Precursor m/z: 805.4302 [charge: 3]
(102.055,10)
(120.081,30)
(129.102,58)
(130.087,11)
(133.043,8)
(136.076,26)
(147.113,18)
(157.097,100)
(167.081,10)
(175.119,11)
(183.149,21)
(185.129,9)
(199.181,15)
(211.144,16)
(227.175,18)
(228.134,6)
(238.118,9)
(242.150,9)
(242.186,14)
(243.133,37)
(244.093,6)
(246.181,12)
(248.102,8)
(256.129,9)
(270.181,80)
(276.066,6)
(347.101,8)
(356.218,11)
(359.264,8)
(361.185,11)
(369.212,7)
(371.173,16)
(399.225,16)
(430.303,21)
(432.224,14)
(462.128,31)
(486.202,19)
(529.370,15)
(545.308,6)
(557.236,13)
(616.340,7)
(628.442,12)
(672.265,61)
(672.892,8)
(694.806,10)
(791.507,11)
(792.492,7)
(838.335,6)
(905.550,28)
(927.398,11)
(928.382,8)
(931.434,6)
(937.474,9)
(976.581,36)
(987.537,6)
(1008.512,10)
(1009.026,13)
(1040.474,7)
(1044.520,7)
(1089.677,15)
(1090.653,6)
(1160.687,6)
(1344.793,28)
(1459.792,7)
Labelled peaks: {"157.097": "b1", "270.181": "b2", "672.265": "int(PIC[Carbamidomethyl]DAD)", "129.102": "a1", "243.133": "int(LE)", "976.581": "y9", "462.128": "int(C[Carbamidomethyl]DAD)", "905.550": "y8", "1344.793": "y13", "136.076": "immonium Y", "430.303": "y4", "183.149": "int(PI-CO)", "486.202": "int(PIC[Carbamidomethyl]D)", "147.113": "y1", "211.144": "int(PI)", "371.173": "int(PIC[Carbamidomethyl])", "399.225": "b3", "529.370": "y5", "1089.677": "y10", "242.186": "a2", "557.236": "int(PIC[Carbamidomethyl]DA)", "628.442": "y6", "246.181": "y2", "791.507": "y7", "130.087": "y1-NH3", "102.055": "immonium E", "1008.512": "y19²⁺", "185.129": "int(AL)", "238.118": "int(PSA-H2O)", "256.129": "int(PSA)", "672.892": "y13²⁺", "359.264": "y3", "133.043": "immonium C(cam)", "347.101": "int(C[Carbamidomethyl]DA)", "1459.792": "y14", "369.212": "int(PSAL)", "276.066": "int(C[Carbamidomethyl]D)", "1160.687": "y11"}
Candidate peptides:
  [Carbamyl]-LLEPIC[Carbamidomethyl]DADPSALANYVVALVK (confident)
Mods: carbamylation on the N-terminus and carbamidomethylation on C6
Formula: C108H176N26O34S
Theoretical neutral mass: 2413.2563 Da
Cleavages seen: 16 of 21
Organism: Homo sapiens
Observed mass: 2413.269 Da
Order not fixed by the main ion series: P4-A8, P10-S11

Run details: Derived from Homo sapiens. Protein digestion was performed with trypsin. Fragmentation: HCD.